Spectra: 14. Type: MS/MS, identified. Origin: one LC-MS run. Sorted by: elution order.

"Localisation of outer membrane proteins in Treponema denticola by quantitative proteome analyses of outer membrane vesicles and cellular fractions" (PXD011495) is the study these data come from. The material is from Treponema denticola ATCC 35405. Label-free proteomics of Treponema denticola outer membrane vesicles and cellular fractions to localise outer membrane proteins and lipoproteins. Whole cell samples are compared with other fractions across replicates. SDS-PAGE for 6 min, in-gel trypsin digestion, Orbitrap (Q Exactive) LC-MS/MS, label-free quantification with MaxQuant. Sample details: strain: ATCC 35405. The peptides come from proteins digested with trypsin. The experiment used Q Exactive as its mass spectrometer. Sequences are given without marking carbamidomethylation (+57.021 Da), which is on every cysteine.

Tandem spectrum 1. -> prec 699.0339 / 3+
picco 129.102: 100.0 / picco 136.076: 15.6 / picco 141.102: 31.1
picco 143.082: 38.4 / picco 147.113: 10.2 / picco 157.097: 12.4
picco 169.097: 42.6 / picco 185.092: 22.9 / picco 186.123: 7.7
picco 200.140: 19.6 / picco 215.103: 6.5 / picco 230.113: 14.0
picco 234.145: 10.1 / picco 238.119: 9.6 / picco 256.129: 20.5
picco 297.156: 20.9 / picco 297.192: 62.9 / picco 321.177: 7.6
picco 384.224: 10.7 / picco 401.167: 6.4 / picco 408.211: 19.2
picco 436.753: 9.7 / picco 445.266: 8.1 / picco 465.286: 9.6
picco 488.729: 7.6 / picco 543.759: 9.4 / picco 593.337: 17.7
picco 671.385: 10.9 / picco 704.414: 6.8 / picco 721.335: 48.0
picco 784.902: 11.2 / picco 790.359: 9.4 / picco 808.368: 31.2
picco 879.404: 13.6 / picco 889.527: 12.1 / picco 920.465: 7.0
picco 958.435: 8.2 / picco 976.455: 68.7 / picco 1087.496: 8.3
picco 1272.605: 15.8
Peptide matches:
  AASPAKPAKPAQPASPSESSSK via the M+1 peak | 99%
Modified residues: none; Cleavages seen: 12 of 21; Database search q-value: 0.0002
Annotation: y1-H2O 129.10, int(PA-CO) 141.10, b2 143.08, y1 147.11, int(SP-CO) 157.10, int(PA) 169.10, int(SP) 185.09, int(AK) 200.14, b3 230.11, y2 234.15, int(ASP-H2O) 238.12, int(ASP) 256.13, int(PAQ) 297.16, int(PAK) 297.19, y3 321.18, int(SPAK) 384.22, int(SPSE) 401.17, y4 408.21, y10(2+) 488.73, y11-H2O(2+) 543.76, int(PAKPAQ) 593.34, y7 721.34, y16(2+) 784.90, y8-H2O 790.36, y8 808.37, y9 879.40, y10-H2O 958.44, y10 976.46, y11-NH3 1087.50, y13 1272.61

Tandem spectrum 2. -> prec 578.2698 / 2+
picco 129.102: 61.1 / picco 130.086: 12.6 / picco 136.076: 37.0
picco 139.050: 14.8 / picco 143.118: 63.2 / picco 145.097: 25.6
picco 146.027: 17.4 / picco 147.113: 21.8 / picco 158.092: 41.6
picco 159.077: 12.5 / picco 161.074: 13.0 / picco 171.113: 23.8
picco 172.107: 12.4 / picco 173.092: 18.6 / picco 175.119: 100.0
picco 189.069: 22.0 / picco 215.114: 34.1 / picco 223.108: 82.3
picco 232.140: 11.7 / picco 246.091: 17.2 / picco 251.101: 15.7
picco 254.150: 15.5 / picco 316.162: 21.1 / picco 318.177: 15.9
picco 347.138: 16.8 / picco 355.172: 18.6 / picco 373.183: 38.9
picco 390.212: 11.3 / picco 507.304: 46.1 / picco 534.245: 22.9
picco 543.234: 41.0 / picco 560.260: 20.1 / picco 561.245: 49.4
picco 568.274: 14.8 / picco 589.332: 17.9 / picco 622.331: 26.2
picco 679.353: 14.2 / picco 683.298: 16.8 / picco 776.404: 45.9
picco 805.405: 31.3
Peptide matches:
  GITAEDSYGNK via the M+1 peak | 85%
Modified residues: none; Cleavages seen: 5 of 10; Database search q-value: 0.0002
Annotation: y1-H2O 129.10, y1-NH3 130.09, imm(Y) 136.08, a2 143.12, y1 147.11, b2 171.11, b3-H2O 254.15, y3 318.18, y5 568.27, y6 683.30

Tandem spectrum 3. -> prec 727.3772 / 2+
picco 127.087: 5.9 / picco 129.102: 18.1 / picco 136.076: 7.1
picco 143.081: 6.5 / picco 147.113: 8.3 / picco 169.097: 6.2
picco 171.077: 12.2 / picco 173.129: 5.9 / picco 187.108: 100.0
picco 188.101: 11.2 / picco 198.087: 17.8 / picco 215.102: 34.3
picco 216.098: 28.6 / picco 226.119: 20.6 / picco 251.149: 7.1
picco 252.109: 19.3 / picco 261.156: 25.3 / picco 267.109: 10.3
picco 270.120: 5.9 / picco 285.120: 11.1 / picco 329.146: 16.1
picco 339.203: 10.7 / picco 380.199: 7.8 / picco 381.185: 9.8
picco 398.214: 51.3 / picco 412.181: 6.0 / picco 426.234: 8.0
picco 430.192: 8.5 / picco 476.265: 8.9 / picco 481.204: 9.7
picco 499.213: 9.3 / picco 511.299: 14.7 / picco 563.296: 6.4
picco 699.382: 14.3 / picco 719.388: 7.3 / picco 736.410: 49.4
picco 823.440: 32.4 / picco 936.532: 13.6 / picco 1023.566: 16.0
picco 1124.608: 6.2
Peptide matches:
  DVNTSLSPQIHNK via the M+1 peak | 99%
Modified residues: none; Cleavages seen: 10 of 12; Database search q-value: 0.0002
Annotation: y1-H2O 129.10, y1 147.11, a2 187.11, int(NT-H2O) 198.09, b2 215.10, int(NT) 216.10, int(PQ) 226.12, int(IH) 251.15, int(HN) 252.11, y2 261.16, b3 329.15, int(PQI) 339.20, y3-NH3 381.19, y3 398.21, b4-H2O 412.18, int(LSPQ) 426.23, b4 430.19, int(PQIH) 476.27, b5-H2O 499.21, y4 511.30, y6-NH3 719.39, y6 736.41, y7 823.44, y8 936.53, y9 1023.57, y10 1124.61

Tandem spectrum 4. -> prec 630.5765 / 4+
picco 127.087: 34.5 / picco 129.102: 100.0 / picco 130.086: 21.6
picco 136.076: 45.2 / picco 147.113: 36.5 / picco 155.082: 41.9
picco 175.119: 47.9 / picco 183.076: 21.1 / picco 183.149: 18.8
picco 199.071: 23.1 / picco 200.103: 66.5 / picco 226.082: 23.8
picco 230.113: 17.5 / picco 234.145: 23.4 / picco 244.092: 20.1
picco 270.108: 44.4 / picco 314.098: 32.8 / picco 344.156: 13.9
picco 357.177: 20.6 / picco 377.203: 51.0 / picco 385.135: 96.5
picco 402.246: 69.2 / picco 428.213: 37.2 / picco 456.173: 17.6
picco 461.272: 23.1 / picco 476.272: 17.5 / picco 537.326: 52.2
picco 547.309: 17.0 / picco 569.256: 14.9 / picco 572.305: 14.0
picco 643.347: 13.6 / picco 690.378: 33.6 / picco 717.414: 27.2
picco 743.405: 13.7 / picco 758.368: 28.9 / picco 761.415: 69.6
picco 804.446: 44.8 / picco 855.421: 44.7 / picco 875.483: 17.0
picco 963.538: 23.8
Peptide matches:
  ENTGKENISVKVDNEVATQNLSK via the M+2 peak | 90%
Modified residues: none; Cleavages seen: 6 of 22; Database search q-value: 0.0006
Annotation: y1-H2O 129.10, y1-NH3 130.09, y1 147.11, b2-H2O 226.08, y2 234.15, b2 244.09, int(TQN) 344.16, int(ENI) 357.18, b4-NH3 385.14, y4 461.27, y5-NH3 572.31, y6 690.38, y7-H2O 743.41, y7 761.42

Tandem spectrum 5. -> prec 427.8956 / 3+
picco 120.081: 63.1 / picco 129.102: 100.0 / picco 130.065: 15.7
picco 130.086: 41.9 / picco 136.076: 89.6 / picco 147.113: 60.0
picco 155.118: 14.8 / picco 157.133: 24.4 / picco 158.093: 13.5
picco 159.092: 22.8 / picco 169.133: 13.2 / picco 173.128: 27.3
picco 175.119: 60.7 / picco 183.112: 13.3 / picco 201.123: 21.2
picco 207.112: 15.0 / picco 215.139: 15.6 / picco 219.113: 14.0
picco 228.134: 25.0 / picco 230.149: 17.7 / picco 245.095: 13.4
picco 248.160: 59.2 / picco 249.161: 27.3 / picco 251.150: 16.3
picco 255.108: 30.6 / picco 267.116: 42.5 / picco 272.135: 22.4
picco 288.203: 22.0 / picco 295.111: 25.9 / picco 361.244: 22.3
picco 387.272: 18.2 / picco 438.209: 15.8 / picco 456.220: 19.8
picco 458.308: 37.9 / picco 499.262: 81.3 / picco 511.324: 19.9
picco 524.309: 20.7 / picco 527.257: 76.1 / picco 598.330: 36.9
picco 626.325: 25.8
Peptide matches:
  DRPSAVMYLTK via the M+1 peak | 99%
Modified residues: none; Cleavages seen: 8 of 10; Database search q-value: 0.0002
Annotation: y1-H2O 129.10, y1-NH3 130.09, imm(Y) 136.08, y1 147.11, y2-H2O 230.15, y2 248.16, b2-NH3 255.11, b2 272.14, y3 361.24, b4-H2O 438.21, b4 456.22, a5 499.26, y4 524.31, b5 527.26, a6 598.33, b6 626.33

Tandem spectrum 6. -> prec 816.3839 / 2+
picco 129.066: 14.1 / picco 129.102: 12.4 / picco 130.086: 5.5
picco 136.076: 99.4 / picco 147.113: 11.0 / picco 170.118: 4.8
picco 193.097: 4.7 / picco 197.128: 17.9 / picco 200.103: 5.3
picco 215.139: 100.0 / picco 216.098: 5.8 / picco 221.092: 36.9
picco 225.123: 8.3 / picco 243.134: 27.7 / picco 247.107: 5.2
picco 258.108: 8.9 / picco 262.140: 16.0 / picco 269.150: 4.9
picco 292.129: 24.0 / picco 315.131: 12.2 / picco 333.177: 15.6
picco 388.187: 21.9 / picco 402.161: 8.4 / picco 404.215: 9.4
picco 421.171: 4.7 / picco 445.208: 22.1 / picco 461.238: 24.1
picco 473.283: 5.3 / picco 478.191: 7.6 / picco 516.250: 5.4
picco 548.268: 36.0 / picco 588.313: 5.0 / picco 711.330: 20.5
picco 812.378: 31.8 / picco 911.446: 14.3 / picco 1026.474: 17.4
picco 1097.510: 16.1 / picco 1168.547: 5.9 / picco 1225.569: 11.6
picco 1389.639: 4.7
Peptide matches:
  EIYGAADVTYSGAADK via the M+1 peak | 99%
Modified residues: none; Cleavages seen: 14 of 15; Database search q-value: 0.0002
Annotation: int(GA) 129.07, y1-H2O 129.10, y1-NH3 130.09, imm(Y) 136.08, y1 147.11, int(YG-CO) 193.10, int(GAA) 200.10, a2 215.14, int(SGA) 216.10, int(YG) 221.09, b2-H2O 225.12, b2 243.13, int(AAD) 258.11, y2 262.14, int(YGA) 292.13, int(GAAD) 315.13, y3 333.18, b3-H2O 388.19, y4 404.22, b4-H2O 445.21, y5 461.24, b5-H2O 516.25, y6 548.27, y7 711.33, y8 812.38, y9 911.45, y10 1026.47, y11 1097.51, y12 1168.55, y13 1225.57

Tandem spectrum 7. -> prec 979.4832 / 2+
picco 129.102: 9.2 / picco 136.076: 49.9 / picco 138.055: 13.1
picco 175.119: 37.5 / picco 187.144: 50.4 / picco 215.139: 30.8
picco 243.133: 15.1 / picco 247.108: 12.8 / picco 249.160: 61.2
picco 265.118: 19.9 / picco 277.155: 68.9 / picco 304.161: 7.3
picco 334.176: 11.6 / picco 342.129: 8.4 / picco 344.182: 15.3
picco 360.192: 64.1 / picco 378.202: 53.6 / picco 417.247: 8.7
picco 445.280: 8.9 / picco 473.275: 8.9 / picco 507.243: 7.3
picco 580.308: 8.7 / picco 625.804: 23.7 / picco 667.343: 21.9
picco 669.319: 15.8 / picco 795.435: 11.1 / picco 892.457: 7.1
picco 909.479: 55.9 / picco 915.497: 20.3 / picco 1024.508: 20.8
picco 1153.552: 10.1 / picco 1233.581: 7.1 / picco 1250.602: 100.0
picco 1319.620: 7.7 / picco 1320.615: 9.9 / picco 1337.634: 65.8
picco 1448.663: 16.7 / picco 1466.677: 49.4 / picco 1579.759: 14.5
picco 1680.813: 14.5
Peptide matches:
  IYTIESPEDNKSYLER via the M+1 peak | 99%
Modified residues: none; Cleavages seen: 14 of 15; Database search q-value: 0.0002
Annotation: imm(Y) 136.08, y1 175.12, int(TI-CO) 187.14, int(TI) 215.14, int(IE) 243.13, int(YT-H2O) 247.11, a2 249.16, int(YT) 265.12, b2 277.16, y2 304.16, int(PED) 342.13, int(TIE) 344.18, b3-H2O 360.19, b3 378.20, y3 417.25, b4-H2O 473.28, int(YTIE) 507.24, y4 580.31, y10(2+) 625.80, y5 667.34, y11(2+) 669.32, y6 795.44, y7-NH3 892.46, y7 909.48, y8 1024.51, y9 1153.55, y10-NH3 1233.58, y10 1250.60, y11-H2O 1319.62, y11-NH3 1320.62, y11 1337.63, y12-H2O 1448.66, y12 1466.68, y13 1579.76, y14 1680.81

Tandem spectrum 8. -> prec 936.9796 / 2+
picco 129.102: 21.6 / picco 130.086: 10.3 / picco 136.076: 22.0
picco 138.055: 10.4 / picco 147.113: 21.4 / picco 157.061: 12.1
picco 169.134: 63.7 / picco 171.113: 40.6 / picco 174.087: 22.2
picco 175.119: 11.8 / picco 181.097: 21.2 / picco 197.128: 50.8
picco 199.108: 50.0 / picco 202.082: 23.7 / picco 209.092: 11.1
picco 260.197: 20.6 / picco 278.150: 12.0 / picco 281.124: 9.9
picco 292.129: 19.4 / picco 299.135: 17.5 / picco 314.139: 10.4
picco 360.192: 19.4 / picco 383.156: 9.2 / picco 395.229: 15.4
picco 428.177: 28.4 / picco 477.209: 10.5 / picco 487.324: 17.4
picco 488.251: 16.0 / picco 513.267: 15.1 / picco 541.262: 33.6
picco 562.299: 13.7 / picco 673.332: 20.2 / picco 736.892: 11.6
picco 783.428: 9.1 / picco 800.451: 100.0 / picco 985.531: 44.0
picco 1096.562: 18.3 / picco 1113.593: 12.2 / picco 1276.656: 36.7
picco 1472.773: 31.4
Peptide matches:
  NSPTPVYQGQPSENILK via the M+1 peak | 99%
Modified residues: none; Cleavages seen: 10 of 16; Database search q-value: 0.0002
Annotation: y1-H2O 129.10, y1-NH3 130.09, imm(Y) 136.08, y1 147.11, int(PV-CO) 169.13, int(PT-CO) 171.11, a2 174.09, int(PT-H2O) 181.10, int(PV) 197.13, int(PT) 199.11, b2 202.08, y2 260.20, b3-H2O 281.12, int(YQ) 292.13, b3 299.14, int(PVY) 360.19, b4-NH3 383.16, int(PTPV) 395.23, int(PSEN) 428.18, int(YQGQ) 477.21, y4 487.32, int(PVYQ) 488.25, int(PSENI) 541.26, int(PVYQGQ) 673.33, y13(2+) 736.89, y7-NH3 783.43, y7 800.45, y9 985.53, y10-NH3 1096.56, y10 1113.59, y11 1276.66, y13 1472.77

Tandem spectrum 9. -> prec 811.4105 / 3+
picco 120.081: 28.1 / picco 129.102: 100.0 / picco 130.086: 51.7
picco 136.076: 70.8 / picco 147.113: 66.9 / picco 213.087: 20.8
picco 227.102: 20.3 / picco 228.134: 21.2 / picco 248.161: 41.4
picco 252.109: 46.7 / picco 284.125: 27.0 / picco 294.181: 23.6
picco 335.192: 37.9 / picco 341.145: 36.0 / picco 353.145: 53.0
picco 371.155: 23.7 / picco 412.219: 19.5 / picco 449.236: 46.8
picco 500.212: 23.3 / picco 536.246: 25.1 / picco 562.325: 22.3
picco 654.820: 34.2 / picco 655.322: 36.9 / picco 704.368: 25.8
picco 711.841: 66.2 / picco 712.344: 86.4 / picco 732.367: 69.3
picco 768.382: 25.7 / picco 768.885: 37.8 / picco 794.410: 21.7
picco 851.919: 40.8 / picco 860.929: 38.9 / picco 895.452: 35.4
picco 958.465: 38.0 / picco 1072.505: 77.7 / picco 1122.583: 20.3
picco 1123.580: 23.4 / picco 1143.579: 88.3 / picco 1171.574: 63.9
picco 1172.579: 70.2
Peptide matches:
  DTYRPVPENVHNITTMINSTK via the M+2 peak | 99%
Modified residues: none; Cleavages seen: 14 of 20; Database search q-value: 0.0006
Annotation: y1-H2O 129.10, y1-NH3 130.09, imm(Y) 136.08, y1 147.11, int(PE) 227.10, int(NI) 228.13, y2 248.16, int(HN) 252.11, int(PVP) 294.18, y3 335.19, int(PEN) 341.15, y4 449.24, b4 536.25, y5 562.33, b11(2+) 654.82, b11(2+) isotope 655.32, a6 704.37, b12(2+) 711.84, b12(2+) isotope 712.34, b6 732.37, b13(2+) 768.38, b13(2+) isotope 768.89, y7 794.41, y8 895.45, b8 958.47, b9 1072.51, y10 1122.58, y10 isotope 1123.58, a10 1143.58, b10 1171.57, b10 isotope 1172.58

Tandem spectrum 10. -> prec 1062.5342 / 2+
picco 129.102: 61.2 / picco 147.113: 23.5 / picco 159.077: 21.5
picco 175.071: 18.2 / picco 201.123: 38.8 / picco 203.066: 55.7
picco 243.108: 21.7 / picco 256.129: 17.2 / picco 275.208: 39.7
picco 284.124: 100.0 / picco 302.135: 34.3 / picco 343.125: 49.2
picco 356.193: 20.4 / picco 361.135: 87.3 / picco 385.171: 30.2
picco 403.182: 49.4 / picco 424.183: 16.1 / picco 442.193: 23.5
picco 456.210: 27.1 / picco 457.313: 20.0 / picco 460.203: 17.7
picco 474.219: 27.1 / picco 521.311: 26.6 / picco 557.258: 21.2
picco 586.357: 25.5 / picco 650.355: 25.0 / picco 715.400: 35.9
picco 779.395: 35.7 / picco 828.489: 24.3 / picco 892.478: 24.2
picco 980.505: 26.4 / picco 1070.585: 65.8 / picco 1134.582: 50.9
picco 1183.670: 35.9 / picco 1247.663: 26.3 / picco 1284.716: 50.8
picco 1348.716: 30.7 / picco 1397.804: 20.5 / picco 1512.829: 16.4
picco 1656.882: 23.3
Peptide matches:
  DSVTGSDLTINQIEEM(+15.99)VKK via the M+1 peak | 99%
Modified residues: oxidation on M16; Cleavages seen: 13 of 18; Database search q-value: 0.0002
Annotation: y1-H2O 129.10, y1 147.11, int(TG) 159.08, a2 175.07, int(VT) 201.12, b2 203.07, int(NQ) 243.11, y2 275.21, b3-H2O 284.12, b3 302.14, int(INQ) 356.19, int(TGSD) 361.14, b4-H2O 385.17, b4 403.18, b5-H2O 442.19, y4-CH4SO 457.31, b5 460.20, y4 521.31, y5-CH4SO 586.36, y5 650.36, y6-CH4SO 715.40, y6 779.40, y7 892.48, y9-CH4SO 1070.59, y9 1134.58, y10-CH4SO 1183.67, y10 1247.66, y11-CH4SO 1284.72, y11 1348.72, y12-CH4SO 1397.80, y13-CH4SO 1512.83, y15-CH4SO 1656.88

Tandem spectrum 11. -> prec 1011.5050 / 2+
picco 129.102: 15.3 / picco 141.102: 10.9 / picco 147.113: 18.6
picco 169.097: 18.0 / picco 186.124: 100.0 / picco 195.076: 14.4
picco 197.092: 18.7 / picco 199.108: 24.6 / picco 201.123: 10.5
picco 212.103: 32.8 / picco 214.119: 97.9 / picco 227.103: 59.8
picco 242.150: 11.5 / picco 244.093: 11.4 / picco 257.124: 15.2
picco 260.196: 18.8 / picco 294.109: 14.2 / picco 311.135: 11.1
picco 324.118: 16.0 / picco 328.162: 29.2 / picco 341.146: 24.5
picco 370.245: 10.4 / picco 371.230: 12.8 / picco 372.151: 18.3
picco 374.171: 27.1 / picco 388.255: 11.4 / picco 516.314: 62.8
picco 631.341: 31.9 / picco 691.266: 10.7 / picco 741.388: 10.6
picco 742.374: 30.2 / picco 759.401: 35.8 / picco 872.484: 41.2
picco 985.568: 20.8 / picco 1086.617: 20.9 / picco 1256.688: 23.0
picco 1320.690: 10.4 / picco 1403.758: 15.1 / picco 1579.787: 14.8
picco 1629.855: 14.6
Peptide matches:
  NVNPEFSM(+15.99)TLIQDGAQIK via the M+1 peak | 99%
Modified residues: oxidation on M8; Cleavages seen: 12 of 17; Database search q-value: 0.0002
Annotation: y1-H2O 129.10, y1 147.11, a2 186.12, b2-NH3 197.09, int(PE-CO) 199.11, int(NP) 212.10, b2 214.12, int(PE) 227.10, int(IQ) 242.15, int(QD) 244.09, int(GAQ) 257.12, y2 260.20, b3-NH3 311.14, b3 328.16, int(NPE) 341.15, y3-H2O 370.25, y3-NH3 371.23, int(QDGA) 372.15, int(PEF) 374.17, y3 388.26, y5 516.31, y6 631.34, y7-H2O 741.39, y7-NH3 742.37, y7 759.40, y8 872.48, y9 985.57, y10 1086.62, y12-CH4SO 1256.69, y12 1320.69, y13-CH4SO 1403.76, y15-CH4SO 1629.86

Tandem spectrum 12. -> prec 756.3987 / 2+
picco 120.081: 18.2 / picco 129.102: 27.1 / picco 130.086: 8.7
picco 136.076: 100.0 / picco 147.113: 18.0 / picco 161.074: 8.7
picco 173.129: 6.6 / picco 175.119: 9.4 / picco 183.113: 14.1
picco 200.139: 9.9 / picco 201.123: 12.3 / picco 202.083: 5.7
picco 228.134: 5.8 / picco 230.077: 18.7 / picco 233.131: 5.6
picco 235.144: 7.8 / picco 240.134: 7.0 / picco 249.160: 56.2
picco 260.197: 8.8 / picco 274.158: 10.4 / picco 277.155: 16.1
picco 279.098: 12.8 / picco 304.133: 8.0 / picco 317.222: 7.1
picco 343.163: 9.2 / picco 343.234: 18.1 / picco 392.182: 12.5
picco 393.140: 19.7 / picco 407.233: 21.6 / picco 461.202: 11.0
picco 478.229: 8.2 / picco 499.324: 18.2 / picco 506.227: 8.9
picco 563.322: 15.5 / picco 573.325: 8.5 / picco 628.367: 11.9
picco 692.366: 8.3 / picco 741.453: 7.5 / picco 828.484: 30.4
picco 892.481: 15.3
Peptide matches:
  IYDNISLEGVM(+15.99)LK via the M+1 peak | 99%
Modified residues: oxidation on M11; Cleavages seen: 9 of 12; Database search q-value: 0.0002
Annotation: y1-H2O 129.10, y1-NH3 130.09, imm(Y) 136.08, y1 147.11, int(IS-CO) 173.13, int(IS-H2O) 183.11, int(NI-CO) 200.14, int(IS) 201.12, int(DN-CO) 202.08, int(NI) 228.13, int(DN) 230.08, a2 249.16, y2 260.20, b2 277.16, int(YD) 279.10, int(GVM(+15.99)) 304.13, int(DNI) 343.16, y3-CH4SO 343.23, b3 392.18, int(YDN) 393.14, y3 407.23, a4 478.23, y5-CH4SO 499.32, b4 506.23, y5 563.32, y6-CH4SO 628.37, y6 692.37, y7-CH4SO 741.45, y8-CH4SO 828.48, y8 892.48

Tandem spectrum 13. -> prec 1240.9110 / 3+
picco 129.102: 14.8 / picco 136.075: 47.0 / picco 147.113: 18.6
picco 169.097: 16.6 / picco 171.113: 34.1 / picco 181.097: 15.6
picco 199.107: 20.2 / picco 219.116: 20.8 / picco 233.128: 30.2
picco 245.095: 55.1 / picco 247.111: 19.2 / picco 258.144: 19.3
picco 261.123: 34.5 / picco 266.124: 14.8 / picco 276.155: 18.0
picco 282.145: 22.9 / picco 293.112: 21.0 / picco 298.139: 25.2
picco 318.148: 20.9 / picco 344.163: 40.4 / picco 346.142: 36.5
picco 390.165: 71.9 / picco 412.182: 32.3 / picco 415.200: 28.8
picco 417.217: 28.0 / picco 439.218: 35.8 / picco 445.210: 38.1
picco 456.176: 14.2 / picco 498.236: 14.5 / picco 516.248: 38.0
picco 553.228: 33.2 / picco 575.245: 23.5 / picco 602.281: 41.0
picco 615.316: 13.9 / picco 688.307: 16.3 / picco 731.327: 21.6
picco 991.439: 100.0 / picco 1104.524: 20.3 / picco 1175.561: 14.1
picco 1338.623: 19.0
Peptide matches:
  TPM(+15.99)VAVFDTAFHQTMPAENYIYALPYEYYEK via the M+2 peak | 85%
Modified residues: oxidation on M3; Cleavages seen: 14 of 30; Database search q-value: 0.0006
Annotation: y1-H2O 129.10, imm(Y) 136.08, y1 147.11, int(PA) 169.10, a2 171.11, b2-H2O 181.10, b2 199.11, int(M(+15.99)V-CO) 219.12, int(PY-CO) 233.13, int(PM(+15.99)) 245.10, int(M(+15.99)V) 247.11, y2-H2O 258.14, int(PY) 261.12, int(HQ) 266.12, y2 276.16, b3-CH4SO 282.15, int(YE) 293.11, int(PAE) 298.14, a3 318.15, int(PM(+15.99)V) 344.16, b3 346.14, int(PYE) 390.17, int(PAEN) 412.18, int(PM(+15.99)VA) 415.20, a4 417.22, y3 439.22, b4 445.21, int(YEY) 456.18, b5-H2O 498.24, b5 516.25, int(PYEY) 553.23, int(PAENY) 575.25, y4 602.28, b6 615.32, y5 731.33, y7 991.44, y8 1104.52, y9 1175.56, y10 1338.62

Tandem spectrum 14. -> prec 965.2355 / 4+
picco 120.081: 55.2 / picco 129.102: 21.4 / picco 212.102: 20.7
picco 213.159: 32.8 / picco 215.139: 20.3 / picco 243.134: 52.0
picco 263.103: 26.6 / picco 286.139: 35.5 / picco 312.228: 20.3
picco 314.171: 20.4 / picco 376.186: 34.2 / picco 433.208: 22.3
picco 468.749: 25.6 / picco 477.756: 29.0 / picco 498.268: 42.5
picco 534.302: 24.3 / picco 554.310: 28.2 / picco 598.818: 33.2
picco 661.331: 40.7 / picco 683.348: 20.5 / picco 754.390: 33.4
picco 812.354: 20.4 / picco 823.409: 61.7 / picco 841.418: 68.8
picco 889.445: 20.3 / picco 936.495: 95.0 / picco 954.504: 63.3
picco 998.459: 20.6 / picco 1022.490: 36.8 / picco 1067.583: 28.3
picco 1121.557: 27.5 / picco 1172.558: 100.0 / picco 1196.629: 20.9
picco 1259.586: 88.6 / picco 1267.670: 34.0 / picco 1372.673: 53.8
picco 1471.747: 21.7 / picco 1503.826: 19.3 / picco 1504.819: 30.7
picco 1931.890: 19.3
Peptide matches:
  IGHFVEASILEAIGIDFIDESEVLSPADEVYHVDK via the M+1 peak | 90%
Modified residues: none; Cleavages seen: 16 of 34; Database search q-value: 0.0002
Annotation: imm(F) 120.08, y1-H2O 129.10, int(VL) 213.16, int(LE-CO) 215.14, int(LE) 243.13, int(DF) 263.10, int(GID) 286.14, int(LEA) 314.17, int(FVE) 376.19, int(GIDF) 433.21, b9-H2O(2+) 468.75, b9(2+) 477.76, y4 498.27, b10(2+) 534.30, b5 554.31, b11(2+) 598.82, y5 661.33, b6 683.35, b7 754.39, b8-H2O 823.41, b8 841.42, y7 889.45, b9-H2O 936.50, b9 954.50, b10 1067.58, y10 1172.56, b11 1196.63, y11 1259.59, b12 1267.67, y12 1372.67, y13 1471.75, y17 1931.89